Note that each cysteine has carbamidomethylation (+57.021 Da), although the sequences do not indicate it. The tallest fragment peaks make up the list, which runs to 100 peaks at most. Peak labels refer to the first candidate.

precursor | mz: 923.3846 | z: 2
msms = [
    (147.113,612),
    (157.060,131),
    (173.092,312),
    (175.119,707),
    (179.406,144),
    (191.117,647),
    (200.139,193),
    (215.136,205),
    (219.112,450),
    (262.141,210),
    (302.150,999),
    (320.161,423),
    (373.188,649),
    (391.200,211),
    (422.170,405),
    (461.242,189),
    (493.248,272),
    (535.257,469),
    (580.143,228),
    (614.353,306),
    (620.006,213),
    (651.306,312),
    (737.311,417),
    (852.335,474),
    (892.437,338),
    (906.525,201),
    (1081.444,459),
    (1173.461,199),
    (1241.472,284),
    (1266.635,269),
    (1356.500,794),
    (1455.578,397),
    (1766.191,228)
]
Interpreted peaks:
  302.150 b3-H2O
  1356.500 y11
  373.188 b4-H2O
  191.117 a2
  147.113 y1
  852.335 y7
  535.257 y4
  1081.444 y9
  219.112 b2
  320.161 b3
  737.311 y6
  422.170 y3
  1455.578 y12
  173.092 int TA
  1241.472 y10
  391.200 b4
  262.141 y2
Likeliest peptide: AFTAVDCTQDSDLCDK (very high, 99%)
Modified residues: only the fixed ones; Formula: C74H116N20O31S2; Matched intensity: 67%; Bonds covered: 12 of 15; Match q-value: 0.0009; Measured neutral mass: 1844.755 Da

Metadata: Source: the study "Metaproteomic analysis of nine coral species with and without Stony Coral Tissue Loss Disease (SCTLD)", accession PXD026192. enzyme=trypsin. MS used: Orbitrap Fusion Lumos.